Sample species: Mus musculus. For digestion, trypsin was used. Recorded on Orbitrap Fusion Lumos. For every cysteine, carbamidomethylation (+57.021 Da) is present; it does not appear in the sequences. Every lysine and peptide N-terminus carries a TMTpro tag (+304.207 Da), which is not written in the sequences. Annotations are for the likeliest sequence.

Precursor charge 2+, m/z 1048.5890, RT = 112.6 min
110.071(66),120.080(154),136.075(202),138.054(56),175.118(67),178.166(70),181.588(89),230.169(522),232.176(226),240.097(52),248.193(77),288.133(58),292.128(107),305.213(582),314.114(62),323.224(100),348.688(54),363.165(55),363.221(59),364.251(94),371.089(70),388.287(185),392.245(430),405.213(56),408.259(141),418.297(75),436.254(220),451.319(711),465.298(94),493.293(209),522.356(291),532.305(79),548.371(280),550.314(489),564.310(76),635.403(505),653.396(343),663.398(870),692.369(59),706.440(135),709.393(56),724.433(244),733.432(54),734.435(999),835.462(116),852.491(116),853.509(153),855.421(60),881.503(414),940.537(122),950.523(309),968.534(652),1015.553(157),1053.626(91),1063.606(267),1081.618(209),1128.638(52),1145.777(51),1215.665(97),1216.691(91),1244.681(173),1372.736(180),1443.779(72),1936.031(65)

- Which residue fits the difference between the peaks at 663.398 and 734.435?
  The spacing comes out at 71.037. That corresponds to alanine (A), residue mass 71.037.

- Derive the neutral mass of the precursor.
  The expression (m/z − 1.00728) × 2 evaluates to 2095.163 Da.

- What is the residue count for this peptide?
  Residue count: 14.

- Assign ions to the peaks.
  451.319 [y1 +K], 522.356 [y2 +A], 653.396 [y3 +M], 724.433 [y4 +A], 852.491 [y5 +Q], 1015.553 [y6 +Y], 1128.638 [y7 +L], 1215.665 [y8 +S], 392.245 [b1 +S], 493.293 [b2 +T], 550.314 [b3 +G], 663.398 [b4 +L], 734.435 [b5 +A], 881.503 [b6 +F], 968.534 [b7 +S], 1081.618 [b8 +L], 1244.681 [b9 +Y], 1372.736 [b10 +Q], 1443.779 [b11 +A], 835.462 [y5-NH3], 532.305 [b3-H2O], 950.523 [b7-H2O], 1063.606 [b8-H2O], 364.251 [a1], 465.298 [a2], 635.403 [a4], 706.440 [a5], 853.509 [a6], 940.537 [a7], 1053.626 [a8], 1216.691 [a9], 292.128 [YQ internal], 363.165 [YQA internal], 405.213 [LYQ internal], 120.080 [Imm-F], 136.075 [Imm-Y], 305.213 [whole tag]

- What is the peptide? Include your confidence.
  STGLAFSLYQAMAK (99%)